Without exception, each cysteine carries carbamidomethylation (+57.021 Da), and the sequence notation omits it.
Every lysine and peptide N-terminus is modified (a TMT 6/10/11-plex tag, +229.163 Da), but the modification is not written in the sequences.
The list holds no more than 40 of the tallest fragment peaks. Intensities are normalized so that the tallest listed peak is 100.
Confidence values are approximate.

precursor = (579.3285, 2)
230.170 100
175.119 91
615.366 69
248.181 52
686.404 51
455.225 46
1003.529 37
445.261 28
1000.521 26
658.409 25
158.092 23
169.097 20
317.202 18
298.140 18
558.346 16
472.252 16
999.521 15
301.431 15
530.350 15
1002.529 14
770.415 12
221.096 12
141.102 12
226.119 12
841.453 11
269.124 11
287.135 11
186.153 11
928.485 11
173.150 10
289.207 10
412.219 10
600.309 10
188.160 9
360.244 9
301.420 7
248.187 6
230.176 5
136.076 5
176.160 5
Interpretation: SAGLGAPAER, 0.99
Modifications: only the fixed ones | Elemental formula: C46[13C]4H85N14[15N]O16 | Error: +1.8 ppm | Cleavages seen: 7 of 9 | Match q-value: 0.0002 | Protein: Ras-associating and dilute domain-containing protein (Radil, Q69Z89) | Location: 711-720 | Organism: Mus musculus
Peak assignments:
- tag ion, 230.170
- y1, 175.119
- b5, 615.366
- b6, 686.404
- y4-17, 455.225
- b3, 445.261
- a6, 658.409
- y1-17, 158.092
- int. AP, 169.097
- b1, 317.202
- int. PAE, 298.140
- b4, 558.346
- y4, 472.252
- a4, 530.350
- y8, 770.415
- int. AP-28, 141.102
- int. GAP, 226.119
- y9, 841.453
- y2-17, 287.135
- a1, 289.207
- y6, 600.309
- a2, 360.244

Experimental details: Sample from Mus musculus. Experimental condition: run type: fraction series; material: hippocampus; time: 12 months of age; extract: RIPA-insoluble fraction (8 M urea, 2% SDS); tmt mix: wild type and N40K transgenic; fraction: 33. Protein cleavage by trypsin. Acquisition: HCD on Q Exactive HF.